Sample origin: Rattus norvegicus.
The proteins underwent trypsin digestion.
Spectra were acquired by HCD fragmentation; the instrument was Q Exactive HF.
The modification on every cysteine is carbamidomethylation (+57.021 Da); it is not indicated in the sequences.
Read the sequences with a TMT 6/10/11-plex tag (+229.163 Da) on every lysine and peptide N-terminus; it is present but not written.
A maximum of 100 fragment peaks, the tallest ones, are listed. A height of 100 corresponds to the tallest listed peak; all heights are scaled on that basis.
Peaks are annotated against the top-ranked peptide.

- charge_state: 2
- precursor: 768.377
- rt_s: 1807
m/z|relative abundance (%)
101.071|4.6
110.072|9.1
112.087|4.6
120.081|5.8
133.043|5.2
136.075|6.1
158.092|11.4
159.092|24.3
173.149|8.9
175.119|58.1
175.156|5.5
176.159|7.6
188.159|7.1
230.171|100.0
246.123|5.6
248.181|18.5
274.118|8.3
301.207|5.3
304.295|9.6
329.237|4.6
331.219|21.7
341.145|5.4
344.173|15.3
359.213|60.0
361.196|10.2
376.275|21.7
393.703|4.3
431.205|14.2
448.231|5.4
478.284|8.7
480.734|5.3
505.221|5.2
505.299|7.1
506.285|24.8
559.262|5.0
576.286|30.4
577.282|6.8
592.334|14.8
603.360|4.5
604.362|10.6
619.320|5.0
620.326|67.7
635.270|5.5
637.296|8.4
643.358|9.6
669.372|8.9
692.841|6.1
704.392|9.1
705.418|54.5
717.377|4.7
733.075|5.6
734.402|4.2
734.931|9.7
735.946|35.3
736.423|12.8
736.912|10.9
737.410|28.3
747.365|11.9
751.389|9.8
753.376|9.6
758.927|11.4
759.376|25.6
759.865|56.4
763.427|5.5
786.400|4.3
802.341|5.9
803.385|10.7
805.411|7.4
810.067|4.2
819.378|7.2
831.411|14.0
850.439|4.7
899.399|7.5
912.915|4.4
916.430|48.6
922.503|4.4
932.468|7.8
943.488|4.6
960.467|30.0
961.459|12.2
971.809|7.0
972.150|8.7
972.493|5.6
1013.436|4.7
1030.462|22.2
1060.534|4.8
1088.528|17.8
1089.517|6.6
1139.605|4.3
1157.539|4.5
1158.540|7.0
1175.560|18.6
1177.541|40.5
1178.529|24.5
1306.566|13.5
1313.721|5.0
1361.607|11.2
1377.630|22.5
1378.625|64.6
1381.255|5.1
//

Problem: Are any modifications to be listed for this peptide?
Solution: No, there is none to report.

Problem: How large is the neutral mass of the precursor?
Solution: By the relation M = (m/z − 1.00728) × 2, M is 1534.739 Da.

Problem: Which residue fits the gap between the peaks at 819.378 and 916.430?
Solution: The peaks are 97.052 apart, matching proline (P) with residue mass 97.053.

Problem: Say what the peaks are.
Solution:
y1+ +R	175.119
y2+ +W	361.196
y3+ +S	448.231
y4+ +Q	576.286
y6+ +NE	819.378
y7+ +P	916.430
y8+ +N	1030.462
y9+ +F	1177.541
b1+ +E	359.213
b2+ +F	506.285
b3+ +N	620.326
b4+ +P	717.377
b5+ +N	831.411
b6+ +E	960.467
b7+ +Q	1088.528
b8+ +S	1175.560
y1-NH3+	158.092
y2-NH3+	344.173
y3-NH3+	431.205
y4-NH3+	559.262
y6-NH3+	802.341
y7-NH3+	899.399
y8-NH3+	1013.436
b8-H2O+	1157.539
b8-NH3+	1158.540
a1+	331.219
a2+	478.284
a3+	592.334
a6+	932.468
a7+	1060.534
parent-H2O++	759.376
parent-NH3++	759.865
SW-CO internal	246.123
SW internal	274.118
PNE internal	341.145
imm Q	101.071
imm R-NH3	112.087
imm F	120.081
imm W	159.092
tag ion	230.171

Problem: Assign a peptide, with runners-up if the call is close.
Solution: EFNPNEQSWR (prob. 0.99)

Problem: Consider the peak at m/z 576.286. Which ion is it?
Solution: m/z 576.286: y4+, the last 4 residues (QSWR), charge 1+.

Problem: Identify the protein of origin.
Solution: DnaJ (Hsp40) homolog, subfamily A, member 4 (Dnaja4, Q4QR73), residues 524 to 533.

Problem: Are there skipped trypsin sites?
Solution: Missed cleavages: none.

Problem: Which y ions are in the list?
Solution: y1, y2, y3, y4, y6, y7, y8 and y9.